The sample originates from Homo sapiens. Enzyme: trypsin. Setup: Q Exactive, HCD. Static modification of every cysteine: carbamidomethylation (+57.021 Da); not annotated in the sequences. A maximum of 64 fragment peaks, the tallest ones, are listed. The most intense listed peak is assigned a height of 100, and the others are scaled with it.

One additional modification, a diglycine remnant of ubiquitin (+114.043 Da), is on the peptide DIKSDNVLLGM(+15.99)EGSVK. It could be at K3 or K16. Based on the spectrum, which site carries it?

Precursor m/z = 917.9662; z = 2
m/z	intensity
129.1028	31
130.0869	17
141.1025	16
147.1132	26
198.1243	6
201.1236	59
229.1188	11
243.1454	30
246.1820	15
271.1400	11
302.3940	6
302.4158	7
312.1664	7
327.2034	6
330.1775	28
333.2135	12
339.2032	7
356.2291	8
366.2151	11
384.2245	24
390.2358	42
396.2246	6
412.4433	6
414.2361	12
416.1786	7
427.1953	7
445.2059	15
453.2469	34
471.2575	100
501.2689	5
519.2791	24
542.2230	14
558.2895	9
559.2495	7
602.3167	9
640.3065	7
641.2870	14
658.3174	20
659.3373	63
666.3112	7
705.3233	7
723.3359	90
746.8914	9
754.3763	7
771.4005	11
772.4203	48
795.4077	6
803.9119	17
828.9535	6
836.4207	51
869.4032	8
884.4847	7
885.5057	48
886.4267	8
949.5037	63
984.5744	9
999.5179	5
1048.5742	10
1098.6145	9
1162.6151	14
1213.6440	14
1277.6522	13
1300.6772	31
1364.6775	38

K3, not K16, is consistent with b3 at 471.2575, y7 at 723.3359 and y9 at 949.5037. Site assignment: K3 (DIK(+114.04)SDNVLLGM(+15.99)EGSVK).

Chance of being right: 0.99
Peak labels:
129.1028	y1-H2O
130.0869	y1-NH3
147.1132	y1
201.1236	a2
229.1188	b2
246.1820	y2
312.1664	internal K(+114.04)S-H2O
327.2034	internal NVL
330.1775	internal K(+114.04)S
333.2135	y3
356.2291	internal IK(+114.04)
390.2358	y4
416.1786	internal SDNV
427.1953	internal K(+114.04)SD-H2O
445.2059	internal K(+114.04)SD
453.2469	b3-H2O
471.2575	b3
501.2689	y5-H2O
519.2791	y5
558.2895	b4
559.2495	internal K(+114.04)SDN
602.3167	y6-CH4SO
659.3373	y7-CH4SO
666.3112	y6
705.3233	y7-H2O
723.3359	y7
772.4203	y8-CH4SO
803.9119	y14++
836.4207	y8
869.4032	b7-NH3
885.5057	y9-CH4SO
886.4267	b7
949.5037	y9
984.5744	y10-CH4SO
999.5179	b8
1048.5742	y10
1098.6145	y11-CH4SO
1162.6151	y11
1213.6440	y12-CH4SO
1277.6522	y12
1300.6772	y13-CH4SO
1364.6775	y13